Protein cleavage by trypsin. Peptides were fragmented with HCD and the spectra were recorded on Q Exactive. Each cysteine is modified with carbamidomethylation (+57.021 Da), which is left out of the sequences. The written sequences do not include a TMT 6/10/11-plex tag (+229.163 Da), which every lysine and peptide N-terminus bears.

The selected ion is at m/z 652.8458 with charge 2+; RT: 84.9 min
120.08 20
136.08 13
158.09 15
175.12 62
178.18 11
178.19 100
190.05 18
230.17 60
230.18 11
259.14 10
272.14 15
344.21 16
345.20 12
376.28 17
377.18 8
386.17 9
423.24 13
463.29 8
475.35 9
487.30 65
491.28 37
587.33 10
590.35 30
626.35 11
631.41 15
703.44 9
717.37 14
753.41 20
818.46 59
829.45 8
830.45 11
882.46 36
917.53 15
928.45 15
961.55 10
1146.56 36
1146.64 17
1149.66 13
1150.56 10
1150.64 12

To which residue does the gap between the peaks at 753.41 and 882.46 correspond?
For a gap of 129.05, the match is glutamate (E), with residue mass 129.04.

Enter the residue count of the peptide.
The peptide is 8 residues long.

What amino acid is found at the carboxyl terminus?
Residue: arginine (R).

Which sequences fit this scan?
FNYVEFTR
Est. probability: 0.95

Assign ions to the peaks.
imm(F) (120.08); imm(Y) (136.08); y1-NH3 (158.09); y1 (175.12); cleaved tag (230.17); y2-NH3 (259.14); int. NYV (377.18); y3 (423.24); a2 (463.29); b2 (491.28); a3 (626.35); b4 (753.41); b5 (882.46); y7 (928.45)

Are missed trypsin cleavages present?
Count: 0.

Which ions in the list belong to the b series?
b2, b4 and b5.

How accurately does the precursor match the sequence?
m/z (calc) = 652.8455; error = +0.5 ppm.